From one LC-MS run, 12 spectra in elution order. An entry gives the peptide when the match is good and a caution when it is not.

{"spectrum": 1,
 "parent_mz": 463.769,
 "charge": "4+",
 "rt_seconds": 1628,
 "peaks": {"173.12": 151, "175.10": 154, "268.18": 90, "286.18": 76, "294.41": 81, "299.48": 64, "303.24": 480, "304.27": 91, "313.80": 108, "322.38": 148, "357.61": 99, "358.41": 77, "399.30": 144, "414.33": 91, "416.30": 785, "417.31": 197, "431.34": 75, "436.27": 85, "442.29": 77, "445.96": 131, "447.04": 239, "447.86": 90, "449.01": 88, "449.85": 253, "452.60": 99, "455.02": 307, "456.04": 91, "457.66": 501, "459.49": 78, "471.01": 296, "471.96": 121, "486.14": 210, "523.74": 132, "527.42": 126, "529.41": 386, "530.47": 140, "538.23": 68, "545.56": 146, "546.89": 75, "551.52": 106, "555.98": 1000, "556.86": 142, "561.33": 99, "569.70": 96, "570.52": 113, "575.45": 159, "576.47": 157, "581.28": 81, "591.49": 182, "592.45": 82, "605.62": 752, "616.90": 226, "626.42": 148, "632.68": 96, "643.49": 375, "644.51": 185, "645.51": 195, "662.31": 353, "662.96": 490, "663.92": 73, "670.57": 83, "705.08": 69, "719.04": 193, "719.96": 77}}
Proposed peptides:
#1 GREQSRPELGVNLLKR (prob. 99%)
Calculated mass: 1851.0439 Da; Bond coverage: 8 of 15; Organism: Cutibacterium granulosum; Order not shown by the fragments: G1-E8
Peak labels: y1 at 175.10; y2-NH3 at 286.18; y2 at 303.24; y5^2 at 322.38; y3-NH3 at 399.30; y3 at 416.30; y3 iso1 at 417.31; precursor-H2O^4 at 459.49; b8^2 at 471.01; b9^2 at 527.42; y4 at 529.41; y4 iso1 at 530.47; b10^2 at 555.98; b11^2 at 605.62; y5-NH3 at 626.42; y5 at 643.49; y5 iso1 at 644.51; b12^2 at 662.31; b13^2 at 719.04

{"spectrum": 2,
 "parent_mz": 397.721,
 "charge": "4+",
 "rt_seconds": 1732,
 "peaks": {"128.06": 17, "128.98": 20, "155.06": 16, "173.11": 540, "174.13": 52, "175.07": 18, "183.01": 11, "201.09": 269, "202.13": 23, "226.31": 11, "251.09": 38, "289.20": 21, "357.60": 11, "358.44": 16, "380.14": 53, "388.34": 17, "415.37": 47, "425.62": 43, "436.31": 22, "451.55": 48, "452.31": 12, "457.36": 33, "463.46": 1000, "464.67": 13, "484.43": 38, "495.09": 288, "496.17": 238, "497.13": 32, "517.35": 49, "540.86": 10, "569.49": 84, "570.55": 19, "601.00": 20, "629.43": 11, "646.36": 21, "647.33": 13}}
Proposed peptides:
#1 TVLHGIAHIEEVNR (prob. 99%)
Calculated mass: 1586.8529 Da; Bond coverage: 8 of 13; Order not shown by the fragments: T1-V2, L3-H4, G5-I6, A7-H8, N13-R14
Peak labels: a2 at 173.11; b2 at 201.09; y2 at 289.20; b8^2 at 415.37; y12^3 at 463.46; y8^2 at 484.43; y4 at 517.35; y10^2 at 569.49; b11^2 at 601.00; y5 at 646.36

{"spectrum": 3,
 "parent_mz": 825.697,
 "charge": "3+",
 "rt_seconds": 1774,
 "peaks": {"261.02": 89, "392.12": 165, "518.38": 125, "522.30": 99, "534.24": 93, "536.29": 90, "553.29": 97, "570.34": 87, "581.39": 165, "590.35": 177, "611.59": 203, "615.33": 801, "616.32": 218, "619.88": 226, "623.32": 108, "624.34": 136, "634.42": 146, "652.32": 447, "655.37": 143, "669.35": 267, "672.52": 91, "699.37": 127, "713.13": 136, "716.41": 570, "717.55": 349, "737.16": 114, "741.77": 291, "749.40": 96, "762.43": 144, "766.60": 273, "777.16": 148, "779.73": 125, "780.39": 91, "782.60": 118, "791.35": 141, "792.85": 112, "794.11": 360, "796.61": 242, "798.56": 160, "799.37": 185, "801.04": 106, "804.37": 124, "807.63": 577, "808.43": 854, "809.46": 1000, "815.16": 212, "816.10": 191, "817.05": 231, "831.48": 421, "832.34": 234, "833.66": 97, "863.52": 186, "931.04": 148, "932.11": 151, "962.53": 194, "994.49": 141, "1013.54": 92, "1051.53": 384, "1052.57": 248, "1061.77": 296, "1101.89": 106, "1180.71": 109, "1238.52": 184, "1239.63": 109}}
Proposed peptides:
#1 NC[+57.0215]GSHLGHVFEGEGYDTPTNQR (prob. 99%)
Calculated mass: 2474.0669 Da; Bond coverage: 11 of 21; Organism: Cutibacterium granulosum; Order not shown by the fragments: N1-L6, G7-H8, F10-E11, T19-R22
Peak labels: y4 at 518.38; y5 at 615.33; y5 iso1 at 616.32; b6-NH3 at 652.32; b6 at 669.35; y6-NH3 at 699.37; b13^2 at 713.13; y6 at 716.41; y7 at 831.48; y7 iso1 at 832.34; b8 at 863.52; b17^2 at 931.04; b9 at 962.53; y8 at 994.49; y9 at 1051.53; y9 iso1 at 1052.57; y10 at 1180.71; b11 at 1238.52; b11 iso1 at 1239.63

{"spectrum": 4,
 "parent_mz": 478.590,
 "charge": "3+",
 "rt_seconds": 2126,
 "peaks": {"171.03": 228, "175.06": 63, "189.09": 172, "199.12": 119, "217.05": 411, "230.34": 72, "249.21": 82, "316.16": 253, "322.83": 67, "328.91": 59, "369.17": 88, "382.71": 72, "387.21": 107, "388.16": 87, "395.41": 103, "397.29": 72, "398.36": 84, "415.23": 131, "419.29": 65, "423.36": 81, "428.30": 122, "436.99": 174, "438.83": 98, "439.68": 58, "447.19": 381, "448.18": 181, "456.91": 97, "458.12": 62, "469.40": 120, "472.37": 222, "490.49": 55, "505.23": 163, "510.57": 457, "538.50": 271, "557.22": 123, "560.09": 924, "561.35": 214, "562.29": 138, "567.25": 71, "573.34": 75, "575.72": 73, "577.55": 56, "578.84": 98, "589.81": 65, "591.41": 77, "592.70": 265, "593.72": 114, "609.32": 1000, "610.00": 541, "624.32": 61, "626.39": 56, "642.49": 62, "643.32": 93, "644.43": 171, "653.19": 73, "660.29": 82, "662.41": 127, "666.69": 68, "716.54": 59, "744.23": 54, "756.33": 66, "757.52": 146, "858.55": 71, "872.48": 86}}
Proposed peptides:
#1 TDVVAAIVEHSHR (prob. 99%)
Calculated mass: 1432.7423 Da; Bond coverage: 6 of 12; Order not shown by the fragments: T1-D2, V8-H12
Peak labels: y1 at 175.06; a2 at 189.09; b2-H2O at 199.12; b2 at 217.05; b3 at 316.16; y6^2 at 382.71; a4 at 387.21; b4-H2O at 397.29; b4 at 415.23; y9^2 at 510.57; b6 at 557.22; y10^2 at 560.09; y11^2 at 609.32

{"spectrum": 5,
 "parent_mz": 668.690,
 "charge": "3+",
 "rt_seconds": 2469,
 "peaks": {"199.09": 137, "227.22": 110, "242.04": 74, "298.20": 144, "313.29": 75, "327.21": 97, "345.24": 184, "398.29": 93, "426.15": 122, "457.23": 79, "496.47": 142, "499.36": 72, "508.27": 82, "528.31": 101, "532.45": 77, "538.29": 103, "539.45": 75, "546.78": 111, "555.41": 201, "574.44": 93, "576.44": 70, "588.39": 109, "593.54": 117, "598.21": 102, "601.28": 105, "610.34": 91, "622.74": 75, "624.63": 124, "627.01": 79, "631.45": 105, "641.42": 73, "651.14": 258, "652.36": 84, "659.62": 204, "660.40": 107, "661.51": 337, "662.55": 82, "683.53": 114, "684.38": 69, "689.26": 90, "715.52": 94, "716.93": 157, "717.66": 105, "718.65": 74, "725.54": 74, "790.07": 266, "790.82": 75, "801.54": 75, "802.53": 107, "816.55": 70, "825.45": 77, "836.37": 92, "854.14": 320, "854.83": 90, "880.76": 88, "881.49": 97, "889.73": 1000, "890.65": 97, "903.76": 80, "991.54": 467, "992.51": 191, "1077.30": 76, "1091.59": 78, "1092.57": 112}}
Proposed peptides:
#1 ILAGAEQPDTGEVIAGHGLR (prob. 99%)
Calculated mass: 2003.0436 Da; Bond coverage: 9 of 19; Organism: Cutibacterium granulosum; Order not shown by the fragments: P8-V13, A15-H17, G18-R20
Peak labels: a2 at 199.09; b2 at 227.22; b3 at 298.20; y3-H2O or a4 at 327.21; y3 at 345.24; a5 at 398.29; b5 at 426.15; b6 or y11^2 at 555.41; y6 at 610.34; b13^2 at 641.42; y13^2 at 661.51; b7 at 683.53; y14^2 at 725.54; y15^2 at 790.07; y16-H2O^2 at 816.55; y16^2 at 825.45; y17^2 at 854.14; y18^2 at 889.73; y10-NH3 at 991.54; y10-NH3 iso1 at 992.51; y11-H2O at 1091.59

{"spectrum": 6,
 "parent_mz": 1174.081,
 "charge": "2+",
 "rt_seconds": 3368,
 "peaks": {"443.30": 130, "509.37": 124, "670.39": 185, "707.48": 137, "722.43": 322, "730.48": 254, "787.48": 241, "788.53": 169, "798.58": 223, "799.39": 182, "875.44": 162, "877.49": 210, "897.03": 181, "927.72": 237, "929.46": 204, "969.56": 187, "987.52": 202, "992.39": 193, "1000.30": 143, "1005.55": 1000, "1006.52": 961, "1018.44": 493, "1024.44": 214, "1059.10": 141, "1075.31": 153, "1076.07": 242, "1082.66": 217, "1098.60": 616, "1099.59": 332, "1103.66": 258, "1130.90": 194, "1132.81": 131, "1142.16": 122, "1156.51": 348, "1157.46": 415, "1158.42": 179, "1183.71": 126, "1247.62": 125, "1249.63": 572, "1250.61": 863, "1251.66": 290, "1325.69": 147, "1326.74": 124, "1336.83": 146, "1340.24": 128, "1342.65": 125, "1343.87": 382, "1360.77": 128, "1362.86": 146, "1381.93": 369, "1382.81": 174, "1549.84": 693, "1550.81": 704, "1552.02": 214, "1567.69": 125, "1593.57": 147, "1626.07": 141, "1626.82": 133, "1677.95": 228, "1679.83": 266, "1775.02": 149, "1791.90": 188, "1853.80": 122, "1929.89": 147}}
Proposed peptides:
#1 VVDEINKGNEPFPGEAFLDEK (prob. 90%)
Calculated mass: 2346.1380 Da; Bond coverage: 9 of 20; Organism: Cutibacterium granulosum; Order not shown by the fragments: D3-E4, G8-N9, P11-F12, P13-E15, A16-K21
Peak labels: b4 at 443.30; b6 at 670.39; y6 at 722.43; b7 at 798.58; b9 at 969.56; y9-H2O at 987.52; y9 at 1005.55; y19^2 at 1075.31; b10 at 1098.60; b10 iso1 at 1099.59; y11 at 1249.63; b12-NH3 at 1325.69; b12-NH3 iso1 at 1326.74; b12 at 1342.65; y12-H2O at 1360.77; y14 at 1549.84; y14 iso1 at 1550.81; y15 at 1677.95; b16-NH3 at 1679.83; y16 at 1791.90

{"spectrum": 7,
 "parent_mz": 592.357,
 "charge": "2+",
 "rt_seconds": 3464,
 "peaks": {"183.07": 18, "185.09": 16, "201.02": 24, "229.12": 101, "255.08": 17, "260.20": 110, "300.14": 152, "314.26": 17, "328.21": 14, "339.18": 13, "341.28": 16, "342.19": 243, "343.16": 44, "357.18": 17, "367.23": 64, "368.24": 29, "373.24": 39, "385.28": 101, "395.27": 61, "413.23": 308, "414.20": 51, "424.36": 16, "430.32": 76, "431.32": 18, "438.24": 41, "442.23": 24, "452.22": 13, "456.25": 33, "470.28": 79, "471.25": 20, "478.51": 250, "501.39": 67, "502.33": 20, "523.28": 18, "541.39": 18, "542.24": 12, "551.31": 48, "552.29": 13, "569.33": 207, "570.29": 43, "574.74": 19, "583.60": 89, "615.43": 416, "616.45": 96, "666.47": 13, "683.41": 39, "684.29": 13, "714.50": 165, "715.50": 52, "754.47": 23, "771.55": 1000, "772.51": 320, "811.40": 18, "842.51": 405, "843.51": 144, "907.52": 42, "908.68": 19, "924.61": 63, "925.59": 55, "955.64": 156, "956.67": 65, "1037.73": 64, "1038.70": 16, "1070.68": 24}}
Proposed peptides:
#1 LDLAGVNAGILK (prob. 99%)
Calculated mass: 1182.6972 Da; Bond coverage: 11 of 11; Organism: Cutibacterium granulosum; Order not shown by the fragments: none
Peak labels: a2 at 201.02; b2 at 229.12; y2 at 260.20; b3 at 342.19; y3 at 373.24; a4 at 385.28; b4-H2O at 395.27; b4 at 413.23; b4 iso1 at 414.20; y4 at 430.32; y4 iso1 at 431.32; a5 at 442.23; b5 at 470.28; b5 iso1 at 471.25; y10^2 at 478.51; y5 at 501.39; y5 iso1 at 502.33; b6-H2O at 551.31; b6-H2O iso1 at 552.29; b6 at 569.33; b6 iso1 at 570.29; precursor-H2O^2 at 583.60; y6 at 615.43; y6 iso1 at 616.45; b7 at 683.41; b7 iso1 at 684.29; y7 at 714.50; y7 iso1 at 715.50; y8 at 771.55; y8 iso1 at 772.51; b9 at 811.40; y9 at 842.51; y9 iso1 at 843.51; b10-NH3 at 907.52; b10-NH3 iso1 at 908.68; b10 at 924.61; y10 at 955.64; y10 iso1 at 956.67; b11 at 1037.73; b11 iso1 at 1038.70; y11 at 1070.68

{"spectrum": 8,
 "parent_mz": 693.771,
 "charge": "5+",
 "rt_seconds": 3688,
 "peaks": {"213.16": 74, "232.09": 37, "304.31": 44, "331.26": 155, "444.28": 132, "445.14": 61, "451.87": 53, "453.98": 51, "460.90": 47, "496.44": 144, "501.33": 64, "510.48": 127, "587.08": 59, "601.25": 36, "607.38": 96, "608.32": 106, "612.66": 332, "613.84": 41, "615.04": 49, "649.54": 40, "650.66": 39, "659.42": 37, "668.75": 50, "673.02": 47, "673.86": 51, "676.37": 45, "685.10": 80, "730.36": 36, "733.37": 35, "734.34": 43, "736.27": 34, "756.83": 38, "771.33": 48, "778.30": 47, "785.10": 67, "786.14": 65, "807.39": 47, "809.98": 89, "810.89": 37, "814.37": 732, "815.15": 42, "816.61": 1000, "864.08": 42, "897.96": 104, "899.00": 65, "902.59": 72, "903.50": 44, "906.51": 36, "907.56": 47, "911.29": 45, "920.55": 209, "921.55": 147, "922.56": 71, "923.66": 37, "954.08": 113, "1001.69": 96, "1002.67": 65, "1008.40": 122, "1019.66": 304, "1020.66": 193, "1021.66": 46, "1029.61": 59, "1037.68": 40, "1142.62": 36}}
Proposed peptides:
#1 VLIAGHLDTVPIVDNLPSHVHTVDGEEYLVGR (prob. 90%)
Calculated mass: 3463.8100 Da; Bond coverage: 8 of 31; Organism: Cutibacterium granulosum; Order not shown by the fragments: V1-L2, I3-T9, P11-L16, P17-E27, G31-R32
Peak labels: b2 at 213.16; y2 at 232.09; y3 at 331.26; y4 at 444.28; b10^2 at 510.48; y5 at 607.38; y16^2 at 897.96; b9-H2O at 902.59; b9-H2O iso1 at 903.50; b9 at 920.55; b9 iso1 at 921.55; b10-H2O at 1001.69; b10-H2O iso1 at 1002.67; b10 at 1019.66; b10 iso1 at 1020.66

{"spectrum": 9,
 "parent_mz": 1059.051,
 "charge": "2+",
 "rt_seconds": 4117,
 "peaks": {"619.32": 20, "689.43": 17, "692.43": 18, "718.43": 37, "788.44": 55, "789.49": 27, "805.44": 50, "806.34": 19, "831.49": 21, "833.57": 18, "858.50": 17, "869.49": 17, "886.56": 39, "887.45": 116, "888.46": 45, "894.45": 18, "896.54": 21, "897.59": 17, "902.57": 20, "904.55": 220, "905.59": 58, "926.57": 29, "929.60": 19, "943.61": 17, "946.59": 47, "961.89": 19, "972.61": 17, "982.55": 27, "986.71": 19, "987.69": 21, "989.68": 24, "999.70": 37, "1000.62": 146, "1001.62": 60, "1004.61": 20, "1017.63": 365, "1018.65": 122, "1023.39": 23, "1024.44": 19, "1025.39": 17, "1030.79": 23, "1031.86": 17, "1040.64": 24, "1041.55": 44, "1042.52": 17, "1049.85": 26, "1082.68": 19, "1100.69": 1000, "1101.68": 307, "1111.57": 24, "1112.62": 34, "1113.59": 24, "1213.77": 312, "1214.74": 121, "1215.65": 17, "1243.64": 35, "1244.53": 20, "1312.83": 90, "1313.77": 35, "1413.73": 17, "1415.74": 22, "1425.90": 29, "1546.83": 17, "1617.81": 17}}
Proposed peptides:
#1 ADNYDLLVIPGGTVNADTLR (prob. 90%)
Calculated mass: 2116.0800 Da; Bond coverage: 6 of 19; Organism: Cutibacterium granulosum; Order not shown by the fragments: A1-L6, P10-G11, G12-V14, N15-R20
Peak labels: y6 at 689.43; b7 at 805.44; b7 iso1 at 806.34; b8-H2O at 886.56; b8-NH3 at 887.45; b8-NH3 iso1 at 888.46; b8 at 904.55; b8 iso1 at 905.59; y9 at 946.59; a9 at 989.68; b9-H2O at 999.70; b9-NH3 at 1000.62; b9-NH3 iso1 at 1001.62; b9 at 1017.63; b9 iso1 at 1018.65; y11 at 1100.69; y11 iso1 at 1101.68; y12 at 1213.77; y12 iso1 at 1214.74; y13 at 1312.83; y13 iso1 at 1313.77; y14 at 1425.90

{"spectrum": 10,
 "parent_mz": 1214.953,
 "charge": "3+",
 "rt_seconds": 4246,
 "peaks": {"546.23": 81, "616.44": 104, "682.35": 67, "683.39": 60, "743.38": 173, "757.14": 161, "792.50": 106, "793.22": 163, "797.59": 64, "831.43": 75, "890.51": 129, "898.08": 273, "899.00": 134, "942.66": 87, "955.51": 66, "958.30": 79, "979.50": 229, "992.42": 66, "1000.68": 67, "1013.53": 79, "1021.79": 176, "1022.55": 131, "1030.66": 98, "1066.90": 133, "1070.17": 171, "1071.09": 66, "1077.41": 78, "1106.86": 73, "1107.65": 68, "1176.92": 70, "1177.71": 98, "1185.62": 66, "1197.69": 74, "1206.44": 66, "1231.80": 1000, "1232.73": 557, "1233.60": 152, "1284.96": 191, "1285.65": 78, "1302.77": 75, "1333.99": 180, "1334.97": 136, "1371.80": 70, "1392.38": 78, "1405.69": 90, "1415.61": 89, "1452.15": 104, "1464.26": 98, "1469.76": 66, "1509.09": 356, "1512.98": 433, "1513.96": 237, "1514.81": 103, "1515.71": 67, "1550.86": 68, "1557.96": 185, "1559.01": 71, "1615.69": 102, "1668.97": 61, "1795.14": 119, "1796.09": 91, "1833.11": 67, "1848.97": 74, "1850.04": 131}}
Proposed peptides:
#1 VTVNDVAYDVDVDVDKTPNAPLAPIMFGGGSGPALK (prob. 90%)
Calculated mass: 3641.8287 Da; Bond coverage: 12 of 35; Organism: Cutibacterium granulosum; Order not shown by the fragments: V1-N4, V6-D9, V10-D13, D15-T17, P18-N19, P21-L22, P24-M26, G28-K36
Peak labels: y13^2 at 616.44; b7-NH3 at 682.35; y9 at 743.38; y16^2 at 757.14; y17^2 at 792.50; y10 at 890.51; y19^2 at 898.08; y11 or b19-H2O^2 at 1021.79; b19^2 at 1030.66; y22^2 at 1070.17; y32^3 at 1077.41; b23-H2O^2 at 1197.69; y13 at 1231.80; y13 iso1 at 1232.73; y14 at 1302.77; y27^2 at 1333.99; b13 at 1405.69; y16 at 1512.98; y16 iso1 at 1513.96; y31^2 at 1557.96; y32^2 at 1615.69; y19 at 1795.14; y19 iso1 at 1796.09; b17 at 1848.97

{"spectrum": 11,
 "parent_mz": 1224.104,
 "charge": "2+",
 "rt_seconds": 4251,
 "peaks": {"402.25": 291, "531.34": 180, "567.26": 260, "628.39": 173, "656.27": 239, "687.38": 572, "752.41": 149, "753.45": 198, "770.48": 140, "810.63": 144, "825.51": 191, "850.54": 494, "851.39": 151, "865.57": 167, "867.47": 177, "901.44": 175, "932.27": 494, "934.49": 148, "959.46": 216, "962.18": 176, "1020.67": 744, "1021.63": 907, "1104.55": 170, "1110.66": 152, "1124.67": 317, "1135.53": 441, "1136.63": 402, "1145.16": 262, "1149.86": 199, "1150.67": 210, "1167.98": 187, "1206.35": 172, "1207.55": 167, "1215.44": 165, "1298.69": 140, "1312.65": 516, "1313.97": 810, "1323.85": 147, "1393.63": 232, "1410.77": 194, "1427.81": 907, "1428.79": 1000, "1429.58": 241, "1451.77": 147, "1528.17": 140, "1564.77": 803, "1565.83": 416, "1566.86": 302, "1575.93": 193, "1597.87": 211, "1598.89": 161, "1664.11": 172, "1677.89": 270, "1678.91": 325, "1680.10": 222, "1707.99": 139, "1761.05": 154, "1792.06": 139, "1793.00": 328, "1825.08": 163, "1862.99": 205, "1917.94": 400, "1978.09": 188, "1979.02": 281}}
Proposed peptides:
#1 LGIWDANLHDYEGLYGVELNR (prob. 99%)
Calculated mass: 2446.1917 Da; Bond coverage: 13 of 20; Order not shown by the fragments: G2-W4, E12-L14, G16-V17, L19-R21
Peak labels: y3 at 402.25; y4 at 531.34; b5-H2O at 567.26; a6 at 628.39; b6 at 656.27; y6 at 687.38; b7-H2O at 752.41; b7-NH3 at 753.45; b7 at 770.48; y7 at 850.54; y7 iso1 at 851.39; b8-H2O at 865.57; y16^2 at 932.27; y9 or b9 at 1020.67; b10 at 1135.53; b10 iso1 at 1136.63; y10 at 1149.86; y20^2 at 1167.98; precursor-H2O^2 at 1215.44; b11 at 1298.69; y11 at 1312.65; b12-NH3 or y12-NH3 at 1410.77; y12 at 1427.81; y12 iso1 at 1428.79; y13 at 1564.77; y13 iso1 at 1565.83; b14 at 1597.87; b14 iso1 at 1598.89; y14 at 1677.89; y14 iso1 at 1678.91; b15 at 1761.05; y15 at 1792.06; y16 at 1862.99; y17 at 1978.09; y17 iso1 at 1979.02

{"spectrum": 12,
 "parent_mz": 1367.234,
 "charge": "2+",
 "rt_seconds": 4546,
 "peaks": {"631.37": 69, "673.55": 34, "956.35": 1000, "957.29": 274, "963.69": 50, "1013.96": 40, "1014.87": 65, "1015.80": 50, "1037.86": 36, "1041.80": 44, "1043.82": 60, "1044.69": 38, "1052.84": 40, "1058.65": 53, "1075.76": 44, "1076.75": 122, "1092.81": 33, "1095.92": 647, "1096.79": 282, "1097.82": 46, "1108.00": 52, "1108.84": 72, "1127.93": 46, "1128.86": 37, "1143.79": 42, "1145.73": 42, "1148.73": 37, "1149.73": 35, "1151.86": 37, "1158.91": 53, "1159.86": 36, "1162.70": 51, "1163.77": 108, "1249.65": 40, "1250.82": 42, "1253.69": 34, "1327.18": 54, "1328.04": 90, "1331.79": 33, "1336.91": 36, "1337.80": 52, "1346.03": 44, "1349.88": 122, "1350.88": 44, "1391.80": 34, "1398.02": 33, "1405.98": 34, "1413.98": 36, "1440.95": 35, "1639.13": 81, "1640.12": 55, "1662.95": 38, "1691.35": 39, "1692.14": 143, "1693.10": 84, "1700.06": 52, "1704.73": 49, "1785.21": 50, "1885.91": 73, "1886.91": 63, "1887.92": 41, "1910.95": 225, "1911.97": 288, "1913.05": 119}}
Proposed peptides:
#1 YVRPDVQTVC[+57.0215]LGMAASAAAVLLAAGTK (prob. 60%)
#2 something else (prob. 40%)
Peak labels: b5 at 631.37; b9 at 1058.65; y13 at 1143.79; b11 at 1331.79

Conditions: Source species: Cutibacterium granulosum DSM 20700. Protease used: trypsin. Run on Orbitrap Fusion Lumos, fragmented with CID. Low-resolution MS/MS; allow 0.5 m/z on fragment masses.